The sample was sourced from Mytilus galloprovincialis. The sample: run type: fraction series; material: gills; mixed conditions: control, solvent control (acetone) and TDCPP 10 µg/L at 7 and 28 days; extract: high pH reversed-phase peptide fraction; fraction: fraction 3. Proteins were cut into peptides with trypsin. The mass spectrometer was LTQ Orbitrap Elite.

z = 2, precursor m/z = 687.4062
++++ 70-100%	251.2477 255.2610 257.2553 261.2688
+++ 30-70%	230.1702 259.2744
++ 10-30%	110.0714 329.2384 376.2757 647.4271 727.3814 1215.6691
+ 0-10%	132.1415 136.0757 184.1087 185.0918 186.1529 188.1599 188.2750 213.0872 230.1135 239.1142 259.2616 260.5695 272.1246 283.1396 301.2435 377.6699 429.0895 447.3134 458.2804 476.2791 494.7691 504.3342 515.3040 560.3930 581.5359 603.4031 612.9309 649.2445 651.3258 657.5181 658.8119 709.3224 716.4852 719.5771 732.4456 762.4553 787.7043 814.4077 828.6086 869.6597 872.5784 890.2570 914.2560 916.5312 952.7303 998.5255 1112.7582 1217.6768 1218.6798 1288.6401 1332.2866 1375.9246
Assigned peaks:
m/z 230.1702: cleaved tag
m/z 301.2435: a1
m/z 329.2384: b1
m/z 376.2757: y1
m/z 447.3134: y2
m/z 458.2804: b2
m/z 515.3040: b3
m/z 560.3930: y3
m/z 647.4271: y4
m/z 727.3814: b5
m/z 762.4553: y5
m/z 814.4077: b6
m/z 916.5312: y7
m/z 998.5255: b8
Ranking:
  (+229.16)-VEGPN(+0.98)SIAK(+229.16) (high, 90%)
PTMs: a TMT 6/10/11-plex tag on the N-terminus, deamidation on N5 and a TMT 6/10/11-plex tag on K9
Chemical formula: C55[13C]8H106N12[15N]2O19
Precursor mass error: +0.8 ppm
Intensity explained: 20%
Cleavages seen: 8 of 8
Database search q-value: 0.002
Species: Mytilus galloprovincialis
Measured neutral mass: 1372.798 Da
Order taken from the database: none